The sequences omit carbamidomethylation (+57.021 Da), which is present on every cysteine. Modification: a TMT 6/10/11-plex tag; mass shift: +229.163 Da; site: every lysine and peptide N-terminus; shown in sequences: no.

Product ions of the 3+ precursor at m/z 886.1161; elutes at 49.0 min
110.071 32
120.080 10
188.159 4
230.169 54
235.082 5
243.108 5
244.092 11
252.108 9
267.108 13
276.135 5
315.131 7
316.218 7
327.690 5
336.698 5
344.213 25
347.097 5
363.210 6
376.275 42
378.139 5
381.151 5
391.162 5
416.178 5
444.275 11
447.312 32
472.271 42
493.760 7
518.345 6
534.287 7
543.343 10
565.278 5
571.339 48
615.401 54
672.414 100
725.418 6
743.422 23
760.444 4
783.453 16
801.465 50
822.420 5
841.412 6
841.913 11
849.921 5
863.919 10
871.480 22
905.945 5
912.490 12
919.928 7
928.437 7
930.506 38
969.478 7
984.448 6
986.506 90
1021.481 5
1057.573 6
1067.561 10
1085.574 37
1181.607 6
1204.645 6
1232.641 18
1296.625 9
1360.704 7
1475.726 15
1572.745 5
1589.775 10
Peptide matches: {"NQVTAQDVFQDNHEEGPAAK": "firm"}
Modified residues: only the fixed ones | Molecular formula: C108[13C]8H180N30[15N]2O39 | Error: -1.1 ppm | Share of listed intensity explained: 82% | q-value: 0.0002 | Protein's organism: Mus musculus | Order not fixed by the main ion series: T4-A5, E15-G16
Interpreted peaks:
- imm. H, 110.071
- imm. F, 120.080
- whole tag, 230.169
- int. QD, 244.092
- int. NH, 252.108
- int. HE, 267.108
- int. FQ, 276.135
- int. AQD, 315.131
- a1, 316.218
- b1, 344.213
- y1, 376.275
- int. NHE, 381.151
- int. FQD, 391.162
- int. TAQD, 416.178
- a2, 444.275
- y2, 447.312
- b2, 472.271
- y3, 518.345
- y8(2+), 534.287
- a3, 543.343
- b3, 571.339
- y4, 615.401
- b5-H2O, 725.418
- b5, 743.422
- y6-H2O, 783.453
- y6, 801.465
- b13(2+), 863.919
- b6, 871.480
- y7-H2O, 912.490
- b14-NH3(2+), 919.928
- b14(2+), 928.437
- y7, 930.506
- b7-NH3, 969.478
- b15-NH3(2+), 984.448
- b7, 986.506
- b16(2+), 1021.481
- y8, 1067.561
- b8, 1085.574
- y9, 1181.607
- a9, 1204.645
- b9, 1232.641
- y10, 1296.625
- b10, 1360.704
- b11, 1475.726
- b12-NH3, 1572.745
- b12, 1589.775

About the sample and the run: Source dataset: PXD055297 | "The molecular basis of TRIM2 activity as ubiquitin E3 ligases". Organisms in this study: Homo sapiens and Mus musculus. Sample conditions: method: TMT isobaric labelling, high pH reversed-phase fractionation, nanoLC-MS/MS DDA; fraction: fraction 7. Proteolysis was carried out with trypsin. Frag. method: HCD.